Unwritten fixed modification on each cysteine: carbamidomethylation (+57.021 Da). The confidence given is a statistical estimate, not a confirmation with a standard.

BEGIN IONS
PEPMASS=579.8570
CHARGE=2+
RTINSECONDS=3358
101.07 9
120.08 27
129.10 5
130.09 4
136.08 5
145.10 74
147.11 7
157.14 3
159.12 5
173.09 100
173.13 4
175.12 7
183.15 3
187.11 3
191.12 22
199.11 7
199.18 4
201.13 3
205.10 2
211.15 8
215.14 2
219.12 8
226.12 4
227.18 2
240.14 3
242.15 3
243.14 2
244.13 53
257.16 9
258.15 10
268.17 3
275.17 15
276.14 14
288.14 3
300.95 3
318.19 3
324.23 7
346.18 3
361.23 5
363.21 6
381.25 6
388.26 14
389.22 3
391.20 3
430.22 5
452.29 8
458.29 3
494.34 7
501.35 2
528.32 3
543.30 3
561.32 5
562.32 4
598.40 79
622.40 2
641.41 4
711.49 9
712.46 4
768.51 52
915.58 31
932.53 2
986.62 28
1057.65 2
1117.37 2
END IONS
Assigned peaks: y1 147.11; y2 275.17; y3 388.26; y4 501.35; y5 598.40; y6 711.49; y7 768.51; y8 915.58; y8++ 458.29; y9 986.62; y10 1057.65; b2 173.09; b3 244.13; b4 391.20; y1-H2O 129.10; y1-NH3 130.09; y2-H2O 257.16; y2-NH3 258.15; b3-H2O 226.12; b5-H2O 430.22; b6-H2O 543.30; a2 145.10; a4 363.21; internal-LP-CO 183.15; internal-AF-CO 191.12; internal-LI-CO 199.18; internal-FG 205.10; internal-LP 211.15; internal-AF 219.12; internal-LI 227.18; internal-IQ 242.15; internal-GLP 268.17; internal-AFG 276.14; internal-FGL 318.19; internal-LPL 324.23; internal-GLPL 381.25; internal-AFGL 389.22; internal-PLIQ 452.29; Imm-Q 101.07; Imm-F 120.08
Proposed sequence: TAAFGLPLIQK 0.99
Mods: none; Molecular formula: C55H91N13O14; Intensity explained: 88%; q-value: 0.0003; Protein match: DEAD-box ATP-dependent RNA helicase CshA (cshA, A0A2X0QDV6); Position in protein: 53-63; Species: Brochothrix thermosphacta; Precursor neutral mass: 1157.699 Da; Order not fixed by the main ion series: none

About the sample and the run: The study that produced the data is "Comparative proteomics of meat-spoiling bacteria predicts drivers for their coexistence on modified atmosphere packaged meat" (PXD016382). Conditions of this sample: material: bacterial cells; medium: meat simulation medium; time: exponential growth phase. The protease used was trypsin. The peptide ions were fragmented by HCD; the mass spectrometer was Q Exactive HF-X.